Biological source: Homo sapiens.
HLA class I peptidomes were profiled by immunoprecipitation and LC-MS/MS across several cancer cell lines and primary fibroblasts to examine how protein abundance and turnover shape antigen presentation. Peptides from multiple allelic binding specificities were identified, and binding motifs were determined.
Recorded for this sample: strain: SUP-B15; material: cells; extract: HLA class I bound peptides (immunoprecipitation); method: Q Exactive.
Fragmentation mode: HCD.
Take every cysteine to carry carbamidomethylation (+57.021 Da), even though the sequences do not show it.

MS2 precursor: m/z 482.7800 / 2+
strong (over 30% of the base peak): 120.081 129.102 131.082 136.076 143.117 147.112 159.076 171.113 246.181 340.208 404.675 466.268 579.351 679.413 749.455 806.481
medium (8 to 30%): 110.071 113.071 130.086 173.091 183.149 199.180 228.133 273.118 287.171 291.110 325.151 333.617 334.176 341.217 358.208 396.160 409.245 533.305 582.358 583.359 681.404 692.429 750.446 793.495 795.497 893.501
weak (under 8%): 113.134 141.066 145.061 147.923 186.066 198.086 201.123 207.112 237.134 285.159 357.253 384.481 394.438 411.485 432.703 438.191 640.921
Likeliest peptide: ASGGIIGYVK (high)
Formula: C44H73N11O13; Precursor mass error: +6.7 ppm; Explained intensity: 59%; Residues the ladder does not order: none
Peaks accounted for: y1 (147.11), y2 (246.18), y3 (409.25), y4 (466.27), y5 (579.35), y6 (692.43), y7 (749.46), y8 (806.48), y9 (893.50), b2 (159.08), b4 (273.12), y1-H2O (129.10), y1-NH3 (130.09), b2-H2O (141.07), b3-H2O (198.09), a2 (131.08), GI-CO internal (143.12), SG internal (145.06), GI internal (171.11), GGI internal (228.13), IGY internal (334.18), GGII internal (341.22), imm Y (136.08)